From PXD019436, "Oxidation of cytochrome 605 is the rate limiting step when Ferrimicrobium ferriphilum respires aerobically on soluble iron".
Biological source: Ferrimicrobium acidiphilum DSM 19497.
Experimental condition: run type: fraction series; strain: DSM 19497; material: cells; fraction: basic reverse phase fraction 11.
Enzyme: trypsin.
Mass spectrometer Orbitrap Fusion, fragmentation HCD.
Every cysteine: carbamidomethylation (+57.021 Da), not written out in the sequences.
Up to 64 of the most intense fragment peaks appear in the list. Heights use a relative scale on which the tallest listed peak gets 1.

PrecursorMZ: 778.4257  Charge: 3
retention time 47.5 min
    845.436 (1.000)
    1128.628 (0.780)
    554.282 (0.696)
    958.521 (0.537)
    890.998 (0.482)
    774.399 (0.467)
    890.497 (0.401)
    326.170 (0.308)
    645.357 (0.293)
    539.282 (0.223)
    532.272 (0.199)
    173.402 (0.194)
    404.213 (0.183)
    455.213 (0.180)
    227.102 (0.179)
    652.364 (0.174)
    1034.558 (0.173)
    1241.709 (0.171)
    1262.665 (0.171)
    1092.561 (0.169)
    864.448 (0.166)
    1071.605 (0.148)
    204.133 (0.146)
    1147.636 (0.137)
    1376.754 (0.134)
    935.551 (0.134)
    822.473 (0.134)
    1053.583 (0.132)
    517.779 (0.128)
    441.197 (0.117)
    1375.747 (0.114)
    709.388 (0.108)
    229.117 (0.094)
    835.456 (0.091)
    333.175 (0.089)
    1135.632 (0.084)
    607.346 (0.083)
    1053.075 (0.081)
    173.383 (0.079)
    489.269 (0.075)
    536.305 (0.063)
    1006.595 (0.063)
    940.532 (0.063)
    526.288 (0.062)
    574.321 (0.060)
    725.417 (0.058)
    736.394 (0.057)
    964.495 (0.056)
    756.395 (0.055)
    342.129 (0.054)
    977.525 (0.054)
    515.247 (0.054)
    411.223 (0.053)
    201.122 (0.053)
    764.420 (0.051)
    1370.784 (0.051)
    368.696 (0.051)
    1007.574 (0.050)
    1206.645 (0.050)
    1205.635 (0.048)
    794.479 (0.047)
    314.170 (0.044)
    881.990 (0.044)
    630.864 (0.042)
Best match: IDPEVPLAEQIGLLAELQAEGK
Match confidence: 0.99
Lower-ranked matches: none
Modified residues: none; Monoisotopic mass: 2332.2526 Da; Share of listed intensity explained: 81%; From protein: Putative oxidoreductase YdbC (ydbC1, A0A0D8FVS5); Measured neutral mass: 2332.255 Da; Residues whose order the peaks leave open: I1-D2, P6-L7, G21-K22
Explained peaks: 845.44 is y8 | 1128.63 is y11 | 554.28 is b5 | 958.52 is y9 | 891.00 is y17++ 13C | 774.40 is y7 | 890.50 is y17++ | 326.17 is b3 | 645.36 is y6 | 539.28 is internal PLAEQ | 532.27 is y5 | 404.21 is y4 | 455.21 is b4 | 227.10 is internal PE | 652.36 is internal PLAEQI | 1241.71 is y12 | 1262.67 is b12 | 1092.56 is b10 | 1071.61 is y10 | 204.13 is y2 | 1376.75 is b13 13C | 1053.58 is y10-H2O | 441.20 is internal DPEV | 1375.75 is b13 | 229.12 is b2 | 835.46 is b8 | 333.18 is y3 | 607.35 is internal PEVPLA | 1053.08 is y20++ | 536.31 is y10++ | 526.29 is a5 | 964.50 is b9 | 756.40 is y7-H2O | 342.13 is internal DPE | 515.25 is y5-NH3 | 411.22 is internal PLAE | 201.12 is a2 | 764.42 is b7 | 1206.65 is b11 13C | 1205.64 is b11 | 314.17 is internal LAE | 881.99 is y17-NH3++